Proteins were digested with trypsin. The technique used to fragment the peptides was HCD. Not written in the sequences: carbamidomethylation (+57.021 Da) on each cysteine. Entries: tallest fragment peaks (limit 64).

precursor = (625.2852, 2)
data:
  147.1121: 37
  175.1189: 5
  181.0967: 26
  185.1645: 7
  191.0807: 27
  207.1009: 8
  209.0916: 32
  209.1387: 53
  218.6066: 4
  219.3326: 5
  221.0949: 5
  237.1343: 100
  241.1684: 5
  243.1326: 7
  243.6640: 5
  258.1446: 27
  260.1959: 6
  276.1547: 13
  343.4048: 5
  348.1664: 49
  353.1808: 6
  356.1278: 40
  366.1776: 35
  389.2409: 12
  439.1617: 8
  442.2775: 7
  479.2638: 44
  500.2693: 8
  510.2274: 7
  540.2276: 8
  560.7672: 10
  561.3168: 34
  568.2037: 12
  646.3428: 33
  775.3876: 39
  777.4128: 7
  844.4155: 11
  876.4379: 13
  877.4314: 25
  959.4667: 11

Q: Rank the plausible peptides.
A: EPM(+15.99)TEEQLEK - 0.99

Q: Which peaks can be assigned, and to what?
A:
y1	147.1121
b2-18	209.0916
y2-18	258.1446
y2	276.1547
b3-18	356.1278
y3	389.2409
y4-17	500.2693
y9^2+	560.7672
y5	646.3428
y6	775.3876
y7	876.4379
y8-64	959.4667

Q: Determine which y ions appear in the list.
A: y1, y2, y3, y5, y6, y7 and y9.